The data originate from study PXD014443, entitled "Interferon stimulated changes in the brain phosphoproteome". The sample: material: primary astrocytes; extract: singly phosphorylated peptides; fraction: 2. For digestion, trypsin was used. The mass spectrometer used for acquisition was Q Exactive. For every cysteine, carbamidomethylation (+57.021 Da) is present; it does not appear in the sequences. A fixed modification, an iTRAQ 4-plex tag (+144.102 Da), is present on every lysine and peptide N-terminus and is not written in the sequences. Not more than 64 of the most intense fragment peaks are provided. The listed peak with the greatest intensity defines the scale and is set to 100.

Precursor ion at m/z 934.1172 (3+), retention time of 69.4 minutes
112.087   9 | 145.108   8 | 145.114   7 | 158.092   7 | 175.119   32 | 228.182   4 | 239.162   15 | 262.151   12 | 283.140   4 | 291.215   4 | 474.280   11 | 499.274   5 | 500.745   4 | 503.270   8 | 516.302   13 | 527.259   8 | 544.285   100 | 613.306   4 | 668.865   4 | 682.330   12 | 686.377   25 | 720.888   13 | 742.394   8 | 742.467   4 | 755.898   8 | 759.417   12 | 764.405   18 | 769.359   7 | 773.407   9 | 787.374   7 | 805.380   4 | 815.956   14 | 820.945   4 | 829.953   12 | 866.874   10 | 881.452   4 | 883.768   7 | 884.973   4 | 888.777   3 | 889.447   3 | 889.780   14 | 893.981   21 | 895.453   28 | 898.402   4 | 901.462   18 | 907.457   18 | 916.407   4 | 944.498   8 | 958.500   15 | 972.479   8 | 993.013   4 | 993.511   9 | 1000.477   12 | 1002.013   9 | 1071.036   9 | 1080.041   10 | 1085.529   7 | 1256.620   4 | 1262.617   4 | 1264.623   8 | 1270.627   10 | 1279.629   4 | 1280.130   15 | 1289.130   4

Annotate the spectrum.
immonium R-NH3 at 112.09; tag ion at 145.11; y1-NH3 at 158.09; y1 at 175.12; y2 at 262.15; int. PGQ at 283.14; b3-NH3 at 499.27; b7²⁺ at 500.75; b3 at 516.30; y5-NH3 at 527.26; y5 at 544.29; y6-H3PO4 at 613.31; b9²⁺ at 686.38; b10-H2O²⁺ at 720.89; b5 at 742.39; b11-H2O²⁺ at 764.41; b11²⁺ at 773.41; y8-H3PO4 at 787.37; b12-H2O²⁺ at 820.95; b12²⁺ at 829.95; b13-H2O²⁺ at 884.97; b13²⁺ at 893.98; precursor-H3PO4³⁺ at 901.46; y9-H3PO4 at 916.41; b14²⁺ at 958.50; b15-H2O²⁺ at 993.01; b15-NH3²⁺ at 993.51; b7 at 1000.48; b15²⁺ at 1002.01; b17-H3PO4²⁺ at 1080.04; b21-H3PO4²⁺ at 1264.62

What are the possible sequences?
{"SQRPEEEVKSSLQESSS[Phospho]PGQSR": "strong, 90%"}

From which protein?
TATA element modulatory factor (Tmf1, B9EKI3), residues 122 to 143.

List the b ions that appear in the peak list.
b3, b5, b7, b9, b11, b12, b13, b14 and b15.